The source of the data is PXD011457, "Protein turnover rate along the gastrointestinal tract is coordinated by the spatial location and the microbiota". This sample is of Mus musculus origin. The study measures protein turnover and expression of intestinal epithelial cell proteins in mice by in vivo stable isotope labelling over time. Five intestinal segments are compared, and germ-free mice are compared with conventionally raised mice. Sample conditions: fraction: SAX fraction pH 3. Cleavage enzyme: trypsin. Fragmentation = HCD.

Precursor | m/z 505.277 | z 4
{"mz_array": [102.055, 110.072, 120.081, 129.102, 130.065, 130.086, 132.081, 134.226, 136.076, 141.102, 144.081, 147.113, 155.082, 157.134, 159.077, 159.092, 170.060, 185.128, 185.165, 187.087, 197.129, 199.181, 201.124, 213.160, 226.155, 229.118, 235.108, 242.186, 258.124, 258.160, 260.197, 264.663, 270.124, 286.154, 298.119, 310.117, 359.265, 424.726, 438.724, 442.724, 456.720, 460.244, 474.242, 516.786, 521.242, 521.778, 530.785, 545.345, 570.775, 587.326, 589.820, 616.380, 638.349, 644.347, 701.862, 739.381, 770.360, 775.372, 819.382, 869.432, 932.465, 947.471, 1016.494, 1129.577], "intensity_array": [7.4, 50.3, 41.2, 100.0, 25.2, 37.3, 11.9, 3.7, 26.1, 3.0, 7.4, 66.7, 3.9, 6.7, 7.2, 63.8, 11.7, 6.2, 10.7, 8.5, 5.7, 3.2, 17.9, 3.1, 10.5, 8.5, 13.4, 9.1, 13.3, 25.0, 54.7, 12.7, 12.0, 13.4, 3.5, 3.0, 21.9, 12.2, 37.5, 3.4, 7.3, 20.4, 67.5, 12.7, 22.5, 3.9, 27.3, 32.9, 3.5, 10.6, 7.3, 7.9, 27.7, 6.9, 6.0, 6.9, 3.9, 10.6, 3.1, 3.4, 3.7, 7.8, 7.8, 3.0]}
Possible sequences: {"KPGPVMEHALLNDAWVLK": "very high, 99%"}
Formula: C93H148N24O24S
Calculated monoisotopic mass: 2017.0819 Da
Bonds covered: 12 of 17
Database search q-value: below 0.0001
Protein match: LLGL scribble cell polarity complex component 2 (Llgl2, Q3TJ91)
Residues: 977-994
Protein's organism: Mus musculus
Ion assignments: 147.11 y1; 260.20 y2; 359.27 y3; 545.35 y4; 616.38 y5; 226.16 b2; 739.38 b7; 438.72 b8(2+); 947.47 b9; 474.24 b9(2+); 530.79 b10(2+); 587.33 b11(2+); 644.35 b12(2+); 701.86 b13(2+); 129.10 y1-18; 130.09 y1-17; 242.19 y2-18; 264.66 y4-17(2+); 521.78 b10-18(2+); 155.08 int PG; 157.13 int AL-28; 185.13 int AL; 185.17 int VL-28; 197.13 int PV; 213.16 int VL; 258.12 int AW; 258.16 int WV-28; 286.15 int WV; 102.06 imm(E); 110.07 imm(H); 159.09 imm(W)